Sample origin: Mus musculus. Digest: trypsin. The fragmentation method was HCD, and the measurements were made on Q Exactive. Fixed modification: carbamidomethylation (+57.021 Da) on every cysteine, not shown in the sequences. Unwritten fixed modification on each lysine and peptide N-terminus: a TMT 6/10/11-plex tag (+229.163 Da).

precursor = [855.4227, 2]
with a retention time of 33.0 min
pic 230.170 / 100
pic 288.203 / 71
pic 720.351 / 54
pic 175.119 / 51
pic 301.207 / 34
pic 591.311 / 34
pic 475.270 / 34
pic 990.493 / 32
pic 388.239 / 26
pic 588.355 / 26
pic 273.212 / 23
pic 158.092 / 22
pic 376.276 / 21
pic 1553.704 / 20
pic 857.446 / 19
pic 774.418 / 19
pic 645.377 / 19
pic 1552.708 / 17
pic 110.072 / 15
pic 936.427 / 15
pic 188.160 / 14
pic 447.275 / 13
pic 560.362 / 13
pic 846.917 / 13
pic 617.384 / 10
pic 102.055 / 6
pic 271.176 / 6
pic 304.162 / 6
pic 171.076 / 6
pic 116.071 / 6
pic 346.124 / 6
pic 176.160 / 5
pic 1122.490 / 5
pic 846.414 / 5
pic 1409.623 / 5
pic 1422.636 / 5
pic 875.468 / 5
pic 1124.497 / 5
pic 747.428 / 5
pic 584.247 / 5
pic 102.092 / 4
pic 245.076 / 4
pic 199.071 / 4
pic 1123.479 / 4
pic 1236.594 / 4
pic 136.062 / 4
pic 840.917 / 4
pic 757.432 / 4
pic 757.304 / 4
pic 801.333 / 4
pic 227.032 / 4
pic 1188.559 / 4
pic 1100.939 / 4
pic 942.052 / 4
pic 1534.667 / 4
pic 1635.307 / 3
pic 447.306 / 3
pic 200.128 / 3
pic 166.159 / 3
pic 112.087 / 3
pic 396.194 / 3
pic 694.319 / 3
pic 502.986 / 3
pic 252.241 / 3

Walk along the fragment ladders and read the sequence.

The precursor, m/z 855.4227 with charge state 2+, has neutral mass 1708.831 Da.

From a start of water plus a proton (19.018), the y ions read from the C-terminal end:
y1 175.119: +156.101 = R
y2 288.203: +113.084 = L/I
y? 591.311: +303.108 = a gap (residues unknown)
y? 720.351: +129.040 = E
y? 936.427: +216.076 = a gap (could be D + T, or E + S, in either order)
y? 1122.490: +186.063 = a gap (could be W, or A + D, or E + G, in either order)
Subtract the last y ion from the whole peptide (MH+): 587.35 = a gap (residues unknown)

The b ladder begins at 1.007 (a proton) and is read from the N-terminus:
b1 301.207: +300.200 = A with the terminal +229.16
b2 388.239: +87.032 = S
b3 475.270: +87.031 = S
b4 588.355: +113.085 = L/I
b5 645.377: +57.022 = G
b6 774.418: +129.041 = E
b7 875.468: +101.050 = T
b8 990.493: +115.025 = D
b? 1422.636: +432.143 = a gap (residues unknown)
From: last b ion; to: whole peptide (MH+ - H2O); difference: 269.19 = a gap (could be L/I + R, in either order)

From these steps alone: ASSLGETDE(303.108 Da)LR. Each L may be isoleucine.

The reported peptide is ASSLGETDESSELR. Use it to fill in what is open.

Gap 303.108 -> SSE (303.107)
Whole peptide: calculated 1708.832 Da, measured 1708.831.

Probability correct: 99%
Matched peaks: 102.055 is imm. E, 112.087 is imm. R-NH3, 158.092 is y(1)-NH3, 175.119 is y(1), 230.170 is tag ion, 245.076 is DE internal, 271.176 is y(2)-NH3, 273.212 is a(1), 288.203 is y(2), 301.207 is b(1), 346.124 is ETD internal, 388.239 is b(2), 447.275 is a(3), 475.270 is b(3), 560.362 is a(4), 588.355 is b(4), 591.311 is y(5), 617.384 is a(5), 645.377 is b(5), 720.351 is y(6), 774.418 is b(6), 846.414 is prec-H2O 2+, 846.917 is prec-NH3 2+, 875.468 is b(7), 936.427 is y(8), 990.493 is b(8), 1122.490 is y(10), 1188.559 is b(10)-H2O, 1422.636 is b(12)